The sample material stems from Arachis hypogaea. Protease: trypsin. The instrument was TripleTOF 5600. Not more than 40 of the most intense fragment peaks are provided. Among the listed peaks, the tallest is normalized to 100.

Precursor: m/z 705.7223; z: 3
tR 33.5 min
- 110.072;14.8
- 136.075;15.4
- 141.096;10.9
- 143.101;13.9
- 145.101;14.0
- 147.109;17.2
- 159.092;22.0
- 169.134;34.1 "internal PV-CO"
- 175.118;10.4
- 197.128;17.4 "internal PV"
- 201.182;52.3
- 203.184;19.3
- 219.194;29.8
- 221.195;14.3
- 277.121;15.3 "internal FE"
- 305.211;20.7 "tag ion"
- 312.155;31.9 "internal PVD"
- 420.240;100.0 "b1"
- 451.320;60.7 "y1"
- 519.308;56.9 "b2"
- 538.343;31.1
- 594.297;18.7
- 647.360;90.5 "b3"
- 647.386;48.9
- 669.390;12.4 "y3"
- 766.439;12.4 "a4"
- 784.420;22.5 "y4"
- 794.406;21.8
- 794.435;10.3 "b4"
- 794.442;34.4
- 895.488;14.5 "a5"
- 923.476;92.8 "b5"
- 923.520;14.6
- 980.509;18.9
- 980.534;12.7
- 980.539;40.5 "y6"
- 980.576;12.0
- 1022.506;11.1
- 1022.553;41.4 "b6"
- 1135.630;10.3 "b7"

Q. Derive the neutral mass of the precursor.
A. The value is 2114.145 Da, the product of (m/z − 1.00728) and 3.

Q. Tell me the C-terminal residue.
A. Lysine, written K.

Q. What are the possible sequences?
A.
1. [+304.2054]-DVQFEVIPVDMSK[+304.2054], probability 0.99